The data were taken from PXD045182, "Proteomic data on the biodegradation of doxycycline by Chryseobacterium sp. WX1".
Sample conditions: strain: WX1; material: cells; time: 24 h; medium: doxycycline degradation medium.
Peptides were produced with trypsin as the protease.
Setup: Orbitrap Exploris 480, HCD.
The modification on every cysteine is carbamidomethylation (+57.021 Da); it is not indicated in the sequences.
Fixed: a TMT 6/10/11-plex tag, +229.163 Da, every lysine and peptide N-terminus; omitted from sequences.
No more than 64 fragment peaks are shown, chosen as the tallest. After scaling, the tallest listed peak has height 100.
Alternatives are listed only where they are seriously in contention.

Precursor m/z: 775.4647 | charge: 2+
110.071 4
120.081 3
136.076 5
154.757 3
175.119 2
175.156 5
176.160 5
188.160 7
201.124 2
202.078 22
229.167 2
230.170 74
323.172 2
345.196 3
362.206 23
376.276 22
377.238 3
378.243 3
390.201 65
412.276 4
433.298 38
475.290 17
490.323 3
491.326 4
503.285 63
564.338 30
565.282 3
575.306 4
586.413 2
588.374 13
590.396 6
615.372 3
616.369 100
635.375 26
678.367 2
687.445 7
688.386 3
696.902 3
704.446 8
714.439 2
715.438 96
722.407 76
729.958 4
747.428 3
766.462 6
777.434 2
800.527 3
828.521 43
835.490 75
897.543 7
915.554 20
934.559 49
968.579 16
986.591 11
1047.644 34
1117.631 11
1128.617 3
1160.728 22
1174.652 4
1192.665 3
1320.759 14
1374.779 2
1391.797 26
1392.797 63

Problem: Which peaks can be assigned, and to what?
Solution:
201.124  int(IS)
230.170  whole tag
362.206  a1
376.276  y1
390.201  b1
433.298  y2
475.290  a2
503.285  b2
564.338  y3
588.374  a3
616.369  b3
635.375  y4
687.445  a4
715.438  b4
722.407  y5
766.462  precursor-H2O 2+
800.527  a5
828.521  b5
835.490  y6
897.543  b6-H2O
915.554  b6
934.559  y7
968.579  b7-H2O
986.591  b7
1047.644  y8
1117.631  b8
1160.728  y9
1174.652  b9

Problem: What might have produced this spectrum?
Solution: CLLVISAMGK, 99%

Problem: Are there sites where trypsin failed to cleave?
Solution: Count: 0.

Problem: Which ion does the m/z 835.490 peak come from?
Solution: The m/z 835.490 peak is y6, meaning the last 6 residues (ISAMGK), charge 1+.